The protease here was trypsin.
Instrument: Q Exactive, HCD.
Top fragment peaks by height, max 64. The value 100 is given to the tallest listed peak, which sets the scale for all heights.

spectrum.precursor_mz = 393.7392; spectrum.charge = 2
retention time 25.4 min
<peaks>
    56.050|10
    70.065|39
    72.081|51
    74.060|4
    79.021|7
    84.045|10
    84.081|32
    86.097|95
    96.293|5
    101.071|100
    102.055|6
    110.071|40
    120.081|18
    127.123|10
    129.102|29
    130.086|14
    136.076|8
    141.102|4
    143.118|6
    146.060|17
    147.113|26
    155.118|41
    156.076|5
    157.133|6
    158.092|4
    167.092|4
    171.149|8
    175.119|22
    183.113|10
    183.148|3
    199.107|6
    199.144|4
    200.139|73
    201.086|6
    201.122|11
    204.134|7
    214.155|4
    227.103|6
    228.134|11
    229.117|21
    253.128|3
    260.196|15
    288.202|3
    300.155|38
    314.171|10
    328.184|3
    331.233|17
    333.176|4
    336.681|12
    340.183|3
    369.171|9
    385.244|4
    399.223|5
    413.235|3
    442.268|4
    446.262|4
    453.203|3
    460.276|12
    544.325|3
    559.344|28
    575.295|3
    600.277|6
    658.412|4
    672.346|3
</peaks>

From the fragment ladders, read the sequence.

Converting the precursor at m/z 393.7392 (2+) to neutral mass gives 785.464 Da.

y series, read from the C-terminus, starting from water plus a proton (19.018):
y1 147.113: +128.095 = K
y2 260.196: +113.083 = L/I
y3 331.233: +71.037 = A
y4 460.276: +129.043 = E
y5 559.344: +99.068 = V
y6 658.412: +99.068 = V
Going from the last y ion to the whole peptide (MH+): 128.06 = A with the terminal +57.02

Peptide matched to the spectrum: [Carbamidomethyl]-AVVEALK, computed mass 785.465 Da. The mass differences alone cannot distinguish L from I.

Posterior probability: 85%
Fragment matches: 72.081 -> Imm-V, 84.045 -> Imm-E-H2O, 84.081 -> Imm-K-NH3, 86.097 -> Imm-L/I, 101.071 -> a1, 102.055 -> Imm-E, 129.102 -> y1-H2O, 130.086 -> y1-NH3, 147.113 -> y1, 171.149 -> VV-CO internal, 199.144 -> VV internal, 200.139 -> a2, 201.086 -> EA internal, 201.122 -> VE-CO internal, 228.134 -> b2, 229.117 -> VE internal, 260.196 -> y2, 300.155 -> VEA internal, 314.171 -> EAL internal, 328.184 -> VVE internal, 331.233 -> y3, 399.223 -> VVEA internal, 442.268 -> y4-H2O, 460.276 -> y4, 559.344 -> y5, 658.412 -> y6